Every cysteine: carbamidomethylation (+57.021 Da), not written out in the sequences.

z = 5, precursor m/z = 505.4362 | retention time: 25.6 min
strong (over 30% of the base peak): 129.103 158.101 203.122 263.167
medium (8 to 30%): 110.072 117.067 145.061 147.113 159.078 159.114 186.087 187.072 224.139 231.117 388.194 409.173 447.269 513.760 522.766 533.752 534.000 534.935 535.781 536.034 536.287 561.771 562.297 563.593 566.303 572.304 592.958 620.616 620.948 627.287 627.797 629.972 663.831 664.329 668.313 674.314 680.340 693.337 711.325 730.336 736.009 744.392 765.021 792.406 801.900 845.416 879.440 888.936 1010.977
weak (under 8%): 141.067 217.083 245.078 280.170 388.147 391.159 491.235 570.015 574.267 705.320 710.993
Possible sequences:
#1 MVSGQDESSDKEITHSVMDSGRK (near certain)
Modifications: none
Elemental formula: C100H167N31O41S2
Error: +2.7 ppm
Explained intensity: 55%
Bond coverage: 14 of 22
Protein: Protein DDI1 homolog 1 (DDI1, Q8WTU0)
Measured neutral mass: 2522.145 Da
Residues the ladder does not order: M1-V2, G4-Q5, D6-E7, E12-H15, S20-R22
Fragment ions:
ion	m/z
imm. H	110.072
int SG-CO	117.067
y1-H2O	129.103
int SG	145.061
y1	147.113
int GQ	186.087
a2	203.122
int ES	217.083
y4^2+	224.139
b2	231.117
int DE	245.078
int SGQD	388.147
y7-NH3^2+	388.194
y4	447.269
y14^3+	534.935
y5	562.297
y16^3+	592.958
y18^3+	674.314
y12^2+	680.340
y6	693.337
y20^3+	736.009
y13^2+	744.392
y21^3+	765.021
y7	792.406
y14^2+	801.900
y15^2+	845.416
y8	879.440
y16^2+	888.936
y18^2+	1010.977

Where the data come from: Sampled organism(s): Homo sapiens. Protease: trypsin. Peptide fragmentation: HCD.